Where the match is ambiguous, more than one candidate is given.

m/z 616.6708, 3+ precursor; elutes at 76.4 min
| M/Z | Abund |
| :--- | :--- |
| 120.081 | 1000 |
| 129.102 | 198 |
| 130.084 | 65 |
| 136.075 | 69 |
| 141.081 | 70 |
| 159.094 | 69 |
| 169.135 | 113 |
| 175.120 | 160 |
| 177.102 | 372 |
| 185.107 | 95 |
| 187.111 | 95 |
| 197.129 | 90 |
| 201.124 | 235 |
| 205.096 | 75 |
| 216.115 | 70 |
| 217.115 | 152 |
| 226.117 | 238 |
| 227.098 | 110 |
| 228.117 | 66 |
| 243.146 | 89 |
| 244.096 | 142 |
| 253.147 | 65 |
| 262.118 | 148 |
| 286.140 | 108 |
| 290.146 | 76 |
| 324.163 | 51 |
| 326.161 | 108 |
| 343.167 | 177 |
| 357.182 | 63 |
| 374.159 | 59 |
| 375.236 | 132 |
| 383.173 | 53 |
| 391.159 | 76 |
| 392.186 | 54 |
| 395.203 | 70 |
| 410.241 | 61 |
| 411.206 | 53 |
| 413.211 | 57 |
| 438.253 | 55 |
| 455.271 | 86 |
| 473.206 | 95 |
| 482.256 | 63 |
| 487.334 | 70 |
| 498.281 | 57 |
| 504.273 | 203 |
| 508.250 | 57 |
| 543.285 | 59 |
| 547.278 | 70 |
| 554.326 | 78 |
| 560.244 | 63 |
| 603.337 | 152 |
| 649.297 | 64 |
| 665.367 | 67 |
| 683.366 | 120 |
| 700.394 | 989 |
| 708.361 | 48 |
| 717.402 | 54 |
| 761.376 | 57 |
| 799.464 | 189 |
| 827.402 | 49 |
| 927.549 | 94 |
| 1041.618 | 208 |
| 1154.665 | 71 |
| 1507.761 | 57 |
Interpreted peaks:
mz,ion
120.081,immonium F
169.135,VP-28 internal
175.120,y1
177.102,a2
197.129,VP internal
201.124,SI internal
205.096,b2
243.146,NK internal
262.118,FN internal
375.236,y3
391.159,FNE internal
455.271,y8-18^2+
504.273,y4
603.337,y5
683.366,y6-17
700.394,y6
799.464,y7
927.549,y8
1041.618,y9
Proposed sequence: GFFNEVINKVPVESIR
Confidence in the match: very strong, 99%
Formula: C85H134N22O24 | Theoretical neutral mass: 1846.9941 Da | Share of listed intensity explained: 56% | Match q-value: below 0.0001 | Protein match: Predicted membrane components of an uncharacterized iron-regulated ABC-type transporter SufB (Cgl1563, Q8NQ76) | Taxon: Corynebacterium glutamicum | Neutral mass: 1846.991 Da

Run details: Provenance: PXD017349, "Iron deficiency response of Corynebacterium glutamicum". This one is from Corynebacterium glutamicum ATCC 13032. Conditions of this sample: strain: ATCC 13032; genotype: wild type; material: cells; medium: glucose minimal medium; time: late exponential phase; treatment: regular iron; dose: 36 µM iron. The sample was digested using trypsin. The instrument in this experiment was TripleTOF 6600.